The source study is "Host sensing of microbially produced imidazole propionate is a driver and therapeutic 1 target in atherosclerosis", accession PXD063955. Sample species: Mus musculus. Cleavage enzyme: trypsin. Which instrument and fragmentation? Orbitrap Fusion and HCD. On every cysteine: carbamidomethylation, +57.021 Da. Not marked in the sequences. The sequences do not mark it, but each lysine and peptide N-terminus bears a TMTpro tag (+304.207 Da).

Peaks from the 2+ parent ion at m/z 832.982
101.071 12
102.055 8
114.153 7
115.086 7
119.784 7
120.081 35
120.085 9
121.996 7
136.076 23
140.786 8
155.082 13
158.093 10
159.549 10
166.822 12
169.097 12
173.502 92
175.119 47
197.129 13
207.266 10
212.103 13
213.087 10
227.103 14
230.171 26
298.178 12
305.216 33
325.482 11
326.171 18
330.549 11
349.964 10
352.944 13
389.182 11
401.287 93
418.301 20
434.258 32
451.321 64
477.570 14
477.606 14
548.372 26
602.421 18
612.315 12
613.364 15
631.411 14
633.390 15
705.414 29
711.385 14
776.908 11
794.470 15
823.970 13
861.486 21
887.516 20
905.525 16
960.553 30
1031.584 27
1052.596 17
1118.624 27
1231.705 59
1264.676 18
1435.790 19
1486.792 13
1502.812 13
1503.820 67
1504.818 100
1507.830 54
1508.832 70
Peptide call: ELSAVTFPDIIR 99%
Mods: only the fixed ones
Elemental formula: C70[13C]7H126N16[15N]2O22
Calculated monoisotopic mass: 1663.9470 Da
Explained intensity: 38%
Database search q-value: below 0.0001
Source protein: Signal transducer and activator of transcription 1 (Stat1, P42225)
Measured neutral mass: 1663.949 Da
Labelled peaks: 401.287 y3; 1231.705 y11; 175.119 y1; 120.081 imm(F); 305.216 cleaved tag; 434.258 b1; 960.553 y8; 705.414 b4; 1031.584 y9; 1118.624 y10; 861.486 y7; 887.516 b6-H2O; 1264.676 b9; 326.171 internal-PDI; 1052.596 b7; 905.525 b6; 613.364 y5; 823.970 parent-H2O²⁺; 158.093 y1-NH3; 102.055 imm(E)